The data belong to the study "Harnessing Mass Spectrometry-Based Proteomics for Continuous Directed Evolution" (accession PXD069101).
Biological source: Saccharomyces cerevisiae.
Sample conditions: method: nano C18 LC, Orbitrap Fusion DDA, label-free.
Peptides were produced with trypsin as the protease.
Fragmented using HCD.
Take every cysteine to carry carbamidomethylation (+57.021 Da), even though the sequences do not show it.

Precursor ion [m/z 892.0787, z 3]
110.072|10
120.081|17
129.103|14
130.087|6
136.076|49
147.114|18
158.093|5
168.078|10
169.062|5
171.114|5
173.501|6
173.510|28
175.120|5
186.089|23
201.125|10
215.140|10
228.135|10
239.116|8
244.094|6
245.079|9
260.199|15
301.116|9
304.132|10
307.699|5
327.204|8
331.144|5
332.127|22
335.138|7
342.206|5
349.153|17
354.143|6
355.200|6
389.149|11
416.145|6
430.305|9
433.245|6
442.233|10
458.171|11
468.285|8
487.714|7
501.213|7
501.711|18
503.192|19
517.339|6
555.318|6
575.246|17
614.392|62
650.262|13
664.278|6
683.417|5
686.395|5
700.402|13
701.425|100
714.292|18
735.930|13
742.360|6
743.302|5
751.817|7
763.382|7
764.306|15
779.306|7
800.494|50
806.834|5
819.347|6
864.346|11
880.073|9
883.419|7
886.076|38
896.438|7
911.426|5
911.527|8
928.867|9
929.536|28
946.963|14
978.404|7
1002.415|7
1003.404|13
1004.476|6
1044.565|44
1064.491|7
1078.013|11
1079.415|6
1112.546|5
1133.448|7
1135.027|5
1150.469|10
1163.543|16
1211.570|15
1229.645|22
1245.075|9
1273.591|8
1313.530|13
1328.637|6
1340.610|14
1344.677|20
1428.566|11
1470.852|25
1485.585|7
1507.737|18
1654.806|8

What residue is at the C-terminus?
K = lysine.

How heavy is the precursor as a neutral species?
The value is 2673.214 Da, the product of (m/z − 1.00728) and 3.

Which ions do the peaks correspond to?
  147.114 y1
  260.199 y2
  430.305 y4
  517.339 y5
  614.392 y6
  307.699 y6^2+
  701.425 y7
  800.494 y8
  929.536 y9
  1044.565 y10
  1229.645 y12
  1344.677 y13
  1507.737 y14
  1654.806 y15
  896.438 y16^2+
  946.963 y17^2+
  1004.476 y18^2+
  1078.013 y19^2+
  1135.027 y20^2+
  1163.543 y21^2+
  1245.075 y22^2+
  1273.591 y23^2+
  186.089 b2
  349.153 b3
  129.103 y1-H2O
  130.087 y1-NH3
  683.417 y7-H2O
  911.527 y9-H2O
  168.078 b2-H2O
  169.062 b2-NH3
  331.144 b3-H2O
  332.127 b3-NH3
  389.149 b4-NH3
  503.192 b5-NH3
  650.262 b6-NH3
  764.306 b7-H2O
  1002.415 b9-H2O
  1003.404 b9-NH3
  501.711 b9-H2O^2+
  1150.469 b10-NH3
  575.246 b10-H2O^2+
  1313.530 b11-NH3
  1428.566 b12-NH3
  714.292 b12-H2O^2+
  1485.585 b13-NH3
  806.834 b14-H2O^2+
  864.346 b15-H2O^2+
  928.867 b16-H2O^2+
  978.404 b17-H2O^2+
  158.093 a2
  886.076 precursor-H2O^3+
  171.114 int GL
  239.116 int TH
  244.094 int QD
  245.079 int DE
  301.116 int DGQ
  335.138 int YGN
  354.143 int DTH
  355.200 int PSGL
  416.145 int DGQD
  468.285 int PSGLL
  501.213 int FDTH
  110.072 H immonium
  120.081 F immonium
  136.076 Y immonium

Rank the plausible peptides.
1) QGYGNFDTHFYDGQDEVSPSGLLK (0.99)